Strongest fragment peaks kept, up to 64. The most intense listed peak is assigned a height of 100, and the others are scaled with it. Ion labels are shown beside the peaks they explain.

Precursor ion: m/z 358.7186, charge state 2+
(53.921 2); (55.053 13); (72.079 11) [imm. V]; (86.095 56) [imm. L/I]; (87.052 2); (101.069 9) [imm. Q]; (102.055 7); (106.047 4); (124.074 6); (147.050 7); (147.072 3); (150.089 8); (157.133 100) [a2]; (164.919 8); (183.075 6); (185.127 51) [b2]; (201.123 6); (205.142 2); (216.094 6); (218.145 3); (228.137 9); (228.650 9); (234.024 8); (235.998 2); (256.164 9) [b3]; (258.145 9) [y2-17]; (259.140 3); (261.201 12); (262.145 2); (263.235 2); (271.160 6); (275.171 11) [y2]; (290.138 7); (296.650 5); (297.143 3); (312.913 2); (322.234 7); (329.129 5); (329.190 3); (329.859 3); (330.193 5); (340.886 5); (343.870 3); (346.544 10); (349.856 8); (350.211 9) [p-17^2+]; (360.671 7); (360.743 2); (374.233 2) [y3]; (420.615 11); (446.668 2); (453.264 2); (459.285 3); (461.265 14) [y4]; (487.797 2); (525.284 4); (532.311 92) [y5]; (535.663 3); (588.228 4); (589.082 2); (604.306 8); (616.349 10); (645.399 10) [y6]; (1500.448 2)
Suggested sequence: ALASVQK
How sure: strong
Runners-up: none
PTMs: none
Precursor mass error: -0.3 ppm
Intensity explained: 59%
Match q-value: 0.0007
Residues the ladder does not order: Q6-K7

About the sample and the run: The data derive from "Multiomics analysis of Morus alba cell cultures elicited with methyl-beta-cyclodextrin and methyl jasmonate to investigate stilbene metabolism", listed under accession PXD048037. The sample originates from Morus alba. Recorded for this sample: material: suspension culture cells; extract: total protein, phenol extraction, tryptic digest; time: 72 h. Enzymatic digestion was performed using trypsin. Instrument: 6550 iFunnel Q-TOF LC/MS, CID.